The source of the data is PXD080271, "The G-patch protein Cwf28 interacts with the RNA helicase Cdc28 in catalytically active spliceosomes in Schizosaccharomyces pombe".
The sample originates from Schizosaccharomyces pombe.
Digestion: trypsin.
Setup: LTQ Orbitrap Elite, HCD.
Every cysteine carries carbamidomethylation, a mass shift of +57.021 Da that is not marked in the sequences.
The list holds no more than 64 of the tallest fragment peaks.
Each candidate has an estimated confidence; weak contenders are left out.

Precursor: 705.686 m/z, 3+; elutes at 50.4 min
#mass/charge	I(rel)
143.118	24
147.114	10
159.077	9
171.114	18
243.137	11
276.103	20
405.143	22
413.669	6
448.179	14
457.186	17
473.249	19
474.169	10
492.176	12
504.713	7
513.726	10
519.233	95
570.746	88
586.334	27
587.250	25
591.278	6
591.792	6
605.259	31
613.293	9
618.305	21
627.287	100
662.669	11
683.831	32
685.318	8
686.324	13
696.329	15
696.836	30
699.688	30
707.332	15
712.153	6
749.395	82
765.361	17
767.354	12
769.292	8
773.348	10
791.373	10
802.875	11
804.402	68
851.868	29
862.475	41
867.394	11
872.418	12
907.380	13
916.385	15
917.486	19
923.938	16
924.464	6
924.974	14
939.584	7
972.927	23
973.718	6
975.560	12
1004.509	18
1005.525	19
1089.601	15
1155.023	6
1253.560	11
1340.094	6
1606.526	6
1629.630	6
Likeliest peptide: REHCDAGSINLLYLSNPR
P(correct): 99%
Modifications: only the fixed ones; Elemental formula: C89H143N29O29S; Calculated monoisotopic mass: 2114.0327 Da
Annotated peaks: b7++ 413.669, b8-H2O++ 448.179, b8++ 457.186, y4 473.249, b9-H2O++ 504.713, b9++ 513.726, b10++ 570.746, y5 586.334, b11++ 627.287, b12++ 683.831, prec-H2O+++ 699.688, y6 749.395, b13++ 765.361, b6 769.292, y7 862.475, y8 975.560, y9 1089.601, b11 1253.560